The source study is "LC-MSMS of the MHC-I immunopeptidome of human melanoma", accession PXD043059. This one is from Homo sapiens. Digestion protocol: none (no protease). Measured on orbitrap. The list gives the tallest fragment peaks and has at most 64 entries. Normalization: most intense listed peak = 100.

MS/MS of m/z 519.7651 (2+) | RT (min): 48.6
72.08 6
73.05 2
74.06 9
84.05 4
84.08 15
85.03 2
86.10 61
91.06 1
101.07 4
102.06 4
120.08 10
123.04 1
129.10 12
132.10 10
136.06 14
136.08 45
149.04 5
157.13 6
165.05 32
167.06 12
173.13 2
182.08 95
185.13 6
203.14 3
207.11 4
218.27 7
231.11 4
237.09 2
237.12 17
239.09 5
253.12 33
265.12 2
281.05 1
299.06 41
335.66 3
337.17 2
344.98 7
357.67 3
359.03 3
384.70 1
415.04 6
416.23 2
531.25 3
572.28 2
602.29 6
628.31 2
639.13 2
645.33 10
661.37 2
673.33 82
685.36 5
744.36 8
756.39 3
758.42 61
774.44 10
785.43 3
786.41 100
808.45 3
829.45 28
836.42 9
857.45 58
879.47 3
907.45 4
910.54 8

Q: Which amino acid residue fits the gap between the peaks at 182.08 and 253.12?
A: The interval measures 71.04 and matches alanine (A), residue mass 71.04.

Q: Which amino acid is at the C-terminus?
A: Tyrosine (Y).

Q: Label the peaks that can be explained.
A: y1 at 182.08; y2 at 253.12; b4 at 416.23; b5 at 531.25; b6 at 602.29; b7 at 673.33; b7(2+) at 337.17; b8 at 786.41; b9 at 857.45; b8-H2O(2+) at 384.70; a1 at 74.06; a8 at 758.42; a9 at 829.45; internal-AL-CO at 157.13; internal-AL at 185.13; imm. L/I at 86.10; imm. Y at 136.08

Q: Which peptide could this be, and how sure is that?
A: TSARDAALAY
ID confidence: very strong

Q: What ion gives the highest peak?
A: mz=786.41; ion=b8; description=the first 8 residues (TSARDAAL), charge 1+

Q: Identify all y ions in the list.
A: y1 and y2.